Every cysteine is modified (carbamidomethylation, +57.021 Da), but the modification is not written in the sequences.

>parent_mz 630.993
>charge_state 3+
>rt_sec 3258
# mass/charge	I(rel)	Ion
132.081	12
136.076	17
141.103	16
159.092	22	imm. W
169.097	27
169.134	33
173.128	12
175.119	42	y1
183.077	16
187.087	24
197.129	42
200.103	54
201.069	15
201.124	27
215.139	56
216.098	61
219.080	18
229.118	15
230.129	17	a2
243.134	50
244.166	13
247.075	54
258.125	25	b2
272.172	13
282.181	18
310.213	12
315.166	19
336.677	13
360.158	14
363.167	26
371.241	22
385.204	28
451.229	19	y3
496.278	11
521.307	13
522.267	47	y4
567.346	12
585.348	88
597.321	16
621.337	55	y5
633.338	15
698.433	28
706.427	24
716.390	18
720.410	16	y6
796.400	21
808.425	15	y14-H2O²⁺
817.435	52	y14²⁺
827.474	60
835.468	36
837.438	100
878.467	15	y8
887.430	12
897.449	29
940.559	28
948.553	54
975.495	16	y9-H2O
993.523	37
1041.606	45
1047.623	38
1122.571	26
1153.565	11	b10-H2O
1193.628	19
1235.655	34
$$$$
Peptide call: AWLERELDGTVVAFER, probability 0.90
Mods: none; Cleavages seen: 7 of 15; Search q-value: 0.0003; Protein match: Aminoglycoside phosphotransferase (FRAAL4065, Q0RIG2); Species: Frankia alni; Measured neutral mass: 1889.957 Da
Likely co-fragmented peptide: SQVLETVALFR (2+, m/z 631.86): 216.10 is b2, 315.17 is b3, 706.43 is y6, 835.47 is y7, 948.55 is y8, 1047.62 is y9

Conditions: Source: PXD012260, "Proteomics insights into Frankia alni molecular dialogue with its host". Biological source: Frankia alni ACN14a. The sample: strain: ACN14a. Digestion was done with trypsin. The mass spectrometer used for acquisition was Q Exactive.